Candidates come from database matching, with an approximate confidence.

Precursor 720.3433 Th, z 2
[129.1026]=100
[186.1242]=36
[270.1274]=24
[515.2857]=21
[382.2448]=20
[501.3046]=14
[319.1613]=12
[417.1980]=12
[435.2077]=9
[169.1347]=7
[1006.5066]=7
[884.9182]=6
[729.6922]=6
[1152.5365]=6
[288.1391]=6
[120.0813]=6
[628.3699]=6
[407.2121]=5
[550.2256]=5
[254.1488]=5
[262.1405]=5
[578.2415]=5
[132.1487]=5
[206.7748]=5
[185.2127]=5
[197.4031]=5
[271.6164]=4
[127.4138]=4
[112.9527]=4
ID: [Formyl]-MKFDFDLPVGKD, probability 85% or something unlisted, probability 15%
Modifications: formylation on the N-terminus
Elemental formula: C66H98N14O20S
Monoisotopic mass: 1438.6803 Da
Precursor error: -5.7 ppm
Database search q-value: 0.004
Observed mass: 1438.672 Da
Ions assigned:
m/z 120.0813: imm F
m/z 254.1488: internal PVG
m/z 262.1405: y2
m/z 270.1274: b2-H2O
m/z 288.1391: b2
m/z 319.1613: y3
m/z 382.2448: internal PVGK
m/z 407.2121: a3
m/z 417.1980: b3-H2O
m/z 435.2077: b3
m/z 515.2857: y5
m/z 550.2256: b4
m/z 628.3699: y6

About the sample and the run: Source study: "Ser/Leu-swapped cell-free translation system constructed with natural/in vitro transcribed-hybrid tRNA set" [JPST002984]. Conditions of this sample: organism: none (cell-free translation system, Escherichia coli components); material: cell-free translation products (peptides). Digestion protease: trypsin. Peptides were fragmented with HCD and the spectra were recorded on Q Exactive.